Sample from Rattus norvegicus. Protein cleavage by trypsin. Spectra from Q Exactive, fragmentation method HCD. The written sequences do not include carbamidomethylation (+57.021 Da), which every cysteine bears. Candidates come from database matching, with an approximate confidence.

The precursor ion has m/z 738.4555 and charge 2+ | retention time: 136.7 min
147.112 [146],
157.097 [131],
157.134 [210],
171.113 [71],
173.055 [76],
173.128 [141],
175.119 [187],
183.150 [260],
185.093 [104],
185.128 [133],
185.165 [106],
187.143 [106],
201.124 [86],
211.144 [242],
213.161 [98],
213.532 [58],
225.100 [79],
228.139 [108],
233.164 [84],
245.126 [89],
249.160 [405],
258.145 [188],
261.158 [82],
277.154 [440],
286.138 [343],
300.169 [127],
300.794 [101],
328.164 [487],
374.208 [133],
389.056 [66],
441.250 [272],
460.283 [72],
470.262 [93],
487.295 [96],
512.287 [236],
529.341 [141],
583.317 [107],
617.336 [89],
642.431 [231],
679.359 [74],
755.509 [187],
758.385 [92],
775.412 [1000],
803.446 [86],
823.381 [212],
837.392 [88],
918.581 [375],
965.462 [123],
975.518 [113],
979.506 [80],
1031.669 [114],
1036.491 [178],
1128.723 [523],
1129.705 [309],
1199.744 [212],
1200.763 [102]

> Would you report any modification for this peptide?
Modifications to report: none.

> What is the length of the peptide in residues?
Residue count: 13.

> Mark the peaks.
y1 +R 175.12, y5 529.34, y6 +I 642.43, y7 +L 755.51, y8 +Y 918.58, y9 +L 1031.67, y10 +P 1128.72, y11 +A 1199.74, b2 +IY 277.15, a2 249.16, int. PLY 374.21, int. PLYL 487.30

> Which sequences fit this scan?
* IYAPLYLIAAVLR [very strong, 99%]

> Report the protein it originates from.
Transmembrane protein 135 (Tmem135, Q5U4F4), residues 41 to 53 (not unique: other genes encoding it, 1).